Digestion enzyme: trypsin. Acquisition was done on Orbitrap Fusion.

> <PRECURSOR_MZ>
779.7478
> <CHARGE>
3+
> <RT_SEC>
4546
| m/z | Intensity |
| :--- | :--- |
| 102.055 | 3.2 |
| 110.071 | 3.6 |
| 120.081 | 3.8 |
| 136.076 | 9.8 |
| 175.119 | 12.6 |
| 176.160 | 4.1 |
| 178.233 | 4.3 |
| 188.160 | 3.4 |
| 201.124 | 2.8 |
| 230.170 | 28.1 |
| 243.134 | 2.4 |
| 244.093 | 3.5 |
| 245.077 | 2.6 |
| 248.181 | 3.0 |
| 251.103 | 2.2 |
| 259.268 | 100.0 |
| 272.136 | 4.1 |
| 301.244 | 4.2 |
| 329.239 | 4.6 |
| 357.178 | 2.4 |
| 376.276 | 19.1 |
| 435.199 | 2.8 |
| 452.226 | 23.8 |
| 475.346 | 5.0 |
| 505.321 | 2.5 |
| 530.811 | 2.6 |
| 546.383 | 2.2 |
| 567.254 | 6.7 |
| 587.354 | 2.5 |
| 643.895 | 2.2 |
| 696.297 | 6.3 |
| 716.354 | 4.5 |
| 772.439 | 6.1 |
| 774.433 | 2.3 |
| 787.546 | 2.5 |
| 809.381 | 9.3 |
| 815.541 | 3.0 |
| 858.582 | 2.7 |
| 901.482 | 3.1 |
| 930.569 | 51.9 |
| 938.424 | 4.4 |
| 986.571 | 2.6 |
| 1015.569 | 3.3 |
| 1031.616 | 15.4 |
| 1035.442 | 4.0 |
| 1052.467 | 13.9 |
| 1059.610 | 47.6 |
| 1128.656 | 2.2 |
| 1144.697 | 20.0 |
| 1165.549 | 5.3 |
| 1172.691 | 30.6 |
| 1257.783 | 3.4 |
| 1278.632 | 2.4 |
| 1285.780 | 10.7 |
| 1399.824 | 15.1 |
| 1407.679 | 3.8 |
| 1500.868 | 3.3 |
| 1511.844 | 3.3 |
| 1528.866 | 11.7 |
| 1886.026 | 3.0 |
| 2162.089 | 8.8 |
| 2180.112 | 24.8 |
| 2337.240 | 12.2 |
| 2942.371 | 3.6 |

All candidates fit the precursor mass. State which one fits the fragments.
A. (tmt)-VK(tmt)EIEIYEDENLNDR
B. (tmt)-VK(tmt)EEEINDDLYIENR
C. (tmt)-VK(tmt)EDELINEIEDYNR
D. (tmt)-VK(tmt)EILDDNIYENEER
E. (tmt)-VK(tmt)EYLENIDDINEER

Option C, (tmt)-VK(tmt)EDELINEIEDYNR.

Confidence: 99%
Fragment assignments: 175.119 [y1 +R]; 452.226 [y3 +YN]; 567.254 [y4 +D]; 696.297 [y5 +E]; 809.381 [y6 +I]; 938.424 [y7 +E]; 1052.467 [y8 +N]; 1165.549 [y9 +I]; 1278.632 [y10 +L]; 1407.679 [y11 +E]; 329.239 [b1 +(tmt)-V]; 815.541 [b3 +K(tmt)E]; 930.569 [b4 +D]; 1059.610 [b5 +E]; 1172.691 [b6 +L]; 1285.780 [b7 +I]; 1399.824 [b8 +N]; 1528.866 [b9 +E]; 1886.026 [b12 +IED]; 272.136 [y2-17]; 435.199 [y3-17]; 1035.442 [y8-17]; 1511.844 [b9-17]; 301.244 [a1]; 787.546 [a3]; 1031.616 [a5]; 1144.697 [a6]; 1257.783 [a7]; 1500.868 [a9]; 2337.240 [precursor]; 243.134 [EL internal]; 244.093 [NE internal]; 245.077 [ED internal]; 357.178 [INE internal]; 102.055 [immonium E]; 136.076 [immonium Y]; 230.170 [whole tag]